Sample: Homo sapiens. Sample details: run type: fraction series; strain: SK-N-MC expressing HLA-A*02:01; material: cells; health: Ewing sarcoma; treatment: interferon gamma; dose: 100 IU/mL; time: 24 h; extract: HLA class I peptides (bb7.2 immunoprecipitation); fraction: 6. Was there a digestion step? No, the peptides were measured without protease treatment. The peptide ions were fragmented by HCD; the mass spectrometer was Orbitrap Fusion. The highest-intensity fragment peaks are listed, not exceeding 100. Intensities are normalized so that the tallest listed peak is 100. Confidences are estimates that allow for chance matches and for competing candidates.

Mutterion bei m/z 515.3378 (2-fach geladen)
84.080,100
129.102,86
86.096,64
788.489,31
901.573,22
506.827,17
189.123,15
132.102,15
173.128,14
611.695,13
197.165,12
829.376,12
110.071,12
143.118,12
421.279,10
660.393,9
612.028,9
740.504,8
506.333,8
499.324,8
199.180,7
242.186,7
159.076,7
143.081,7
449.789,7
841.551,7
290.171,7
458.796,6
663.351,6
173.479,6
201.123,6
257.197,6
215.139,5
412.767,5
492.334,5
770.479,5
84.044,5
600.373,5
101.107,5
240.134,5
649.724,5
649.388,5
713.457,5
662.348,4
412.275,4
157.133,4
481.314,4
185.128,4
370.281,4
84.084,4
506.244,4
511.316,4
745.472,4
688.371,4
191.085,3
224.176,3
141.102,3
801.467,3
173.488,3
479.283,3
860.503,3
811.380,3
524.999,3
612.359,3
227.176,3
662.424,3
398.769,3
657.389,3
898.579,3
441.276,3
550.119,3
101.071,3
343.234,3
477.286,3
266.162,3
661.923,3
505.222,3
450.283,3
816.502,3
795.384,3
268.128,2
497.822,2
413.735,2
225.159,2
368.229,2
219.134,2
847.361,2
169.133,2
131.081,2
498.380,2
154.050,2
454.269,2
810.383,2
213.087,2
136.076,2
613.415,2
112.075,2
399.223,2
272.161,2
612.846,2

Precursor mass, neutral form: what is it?
M = (m/z − 1.00728) × 2 = 1028.661 Da.

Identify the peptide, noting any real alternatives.
KLKKELTGL (99%)

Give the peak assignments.
* 84.044 = imm(E-H2O)
* 84.080 = imm(K-NH3)
* 86.096 = imm(L/I)
* 101.107 = a1
* 132.102 = y1
* 189.123 = y2
* 224.176 = b2-H2O
* 225.159 = b2-NH3
* 242.186 = b2
* 272.161 = y3-H2O
* 290.171 = y3
* 370.281 = b3
* 412.275 = b7-H2O 2+
* 412.767 = b7-NH3 2+
* 421.279 = b7 2+
* 441.276 = b8-NH3 2+
* 449.789 = b8 2+
* 498.380 = b4
* 499.324 = int(LKKE)
* 506.333 = precursor-H2O 2+
* 506.827 = precursor-NH3 2+
* 660.393 = y6
* 740.504 = b6
* 770.479 = y7-H2O
* 788.489 = y7
* 841.551 = b7
* 898.579 = b8
* 901.573 = y8

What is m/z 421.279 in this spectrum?
The m/z 421.279 peak is b7 2+, meaning the first 7 residues (KLKKELT), charge 2+.

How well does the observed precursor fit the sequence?
A theoretical m/z of 515.3370 puts the error at +1.6 ppm.